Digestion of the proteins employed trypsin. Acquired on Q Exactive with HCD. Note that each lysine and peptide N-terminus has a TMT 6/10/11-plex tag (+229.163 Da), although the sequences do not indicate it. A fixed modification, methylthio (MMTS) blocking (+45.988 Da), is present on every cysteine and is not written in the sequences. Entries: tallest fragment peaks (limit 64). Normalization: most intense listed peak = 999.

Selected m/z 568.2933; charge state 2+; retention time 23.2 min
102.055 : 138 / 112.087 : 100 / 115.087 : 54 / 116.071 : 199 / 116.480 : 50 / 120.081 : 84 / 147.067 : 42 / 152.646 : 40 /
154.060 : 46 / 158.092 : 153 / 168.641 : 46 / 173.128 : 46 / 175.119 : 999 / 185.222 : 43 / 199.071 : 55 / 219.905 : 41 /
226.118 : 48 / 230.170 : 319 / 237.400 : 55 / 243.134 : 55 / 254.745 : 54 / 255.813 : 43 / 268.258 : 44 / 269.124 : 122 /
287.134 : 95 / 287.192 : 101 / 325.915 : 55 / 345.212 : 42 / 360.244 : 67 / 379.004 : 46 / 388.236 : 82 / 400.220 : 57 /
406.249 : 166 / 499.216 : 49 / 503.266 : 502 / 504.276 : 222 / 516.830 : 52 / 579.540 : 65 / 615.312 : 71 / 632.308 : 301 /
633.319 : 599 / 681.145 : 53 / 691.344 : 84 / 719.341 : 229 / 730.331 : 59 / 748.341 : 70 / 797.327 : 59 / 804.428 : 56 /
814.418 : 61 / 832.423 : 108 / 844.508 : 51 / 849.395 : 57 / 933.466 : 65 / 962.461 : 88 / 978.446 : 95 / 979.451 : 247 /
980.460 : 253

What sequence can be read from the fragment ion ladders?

The precursor ion (m/z 568.2933, charge 2+) has a neutral mass of 1134.572 Da.

We read the y series from the C-terminus, starting from water plus a proton (19.018):
y1 175.119: +156.101 = R
y(n) 504.276: +329.157 = residues not identified by this step
y(n) 633.319: +129.043 = E
y(n) 748.341: +115.022 = a mass that would fit D
y(n) 849.395: +101.054 = T
Last y ion to whole peptide (MH+): 286.18 = G with the terminal +229.16

Stepping through the b ions from the N-terminus, beginning from a proton (1.007):
b1 287.192: +286.185 = G with the terminal +229.16
b2 388.236: +101.044 = T
b3 503.266: +115.030 = a mass that would fit D
b4 632.308: +129.042 = E
b5 719.341: +87.033 = S
b6 832.423: +113.082 = L/I
The last b ion falls 285.15 short of MH+ minus water, which corresponds to possibly E + R, or V + W (order not shown)

Between the cleavages of b 832.423 and y 175.119, by the precursor mass: 129.04 = E

Partial sequence: GT<115.030>ESLER. Each L may be isoleucine.

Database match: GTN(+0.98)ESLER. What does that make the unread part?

N(+0.98) weighs 115.027, for the gap of 115.030.
Total: 1134.572 Da calculated, 1134.572 Da from the precursor.

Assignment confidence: 0.99
Interpreted peaks: 175.119 y_1 | 504.276 y_4 | 633.319 y_5 | 748.341 y_6 | 849.395 y_7 | 287.192 b_1 | 388.236 b_2 | 503.266 b_3 | 632.308 b_4 | 719.341 b_5 | 832.423 b_6 | 158.092 y_1-NH3 | 287.134 y_2-NH3 | 400.220 y_3-NH3 | 615.312 y_5-H2O | 730.331 y_6-H2O | 814.418 b_6-H2O | 360.244 a_2 | 691.344 a_5 | 804.428 a_6 | 243.134 LE internal | 102.055 immonium E | 112.087 immonium R-NH3 | 230.170 intact tag